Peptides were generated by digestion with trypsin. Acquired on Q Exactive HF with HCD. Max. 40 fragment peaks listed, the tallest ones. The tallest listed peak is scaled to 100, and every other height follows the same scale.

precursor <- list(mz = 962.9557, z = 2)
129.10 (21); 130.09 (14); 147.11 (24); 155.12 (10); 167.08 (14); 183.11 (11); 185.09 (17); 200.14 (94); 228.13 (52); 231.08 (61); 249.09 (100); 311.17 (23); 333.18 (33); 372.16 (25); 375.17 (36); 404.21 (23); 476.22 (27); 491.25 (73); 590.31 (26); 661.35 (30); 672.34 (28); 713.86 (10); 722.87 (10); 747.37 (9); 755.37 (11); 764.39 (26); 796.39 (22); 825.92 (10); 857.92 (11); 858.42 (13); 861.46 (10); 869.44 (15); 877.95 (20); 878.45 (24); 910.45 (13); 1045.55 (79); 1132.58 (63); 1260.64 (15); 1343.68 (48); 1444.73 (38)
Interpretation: (ac)-NIM(ox)M(ox)TQSPSSLAVSAGEK
Assignment confidence: 99%
Other possibilities: nothing close
Calculated mass: 1923.8918 Da
Precursor error: +2.6 ppm
Cleavages seen: 9 of 17
Neutral mass: 1923.897 Da
Ion assignments: 129.10: y1-H2O, 130.09: y1-NH3, 147.11: y1, 333.18: y3, 404.21: y4, 491.25: y5, 590.31: y6, 661.35: y7, 672.34: y14-H2O^2, 1045.55: y11, 1132.58: y12, 1260.64: y13, 1343.68: y14-H2O, 1444.73: y15-CH4SO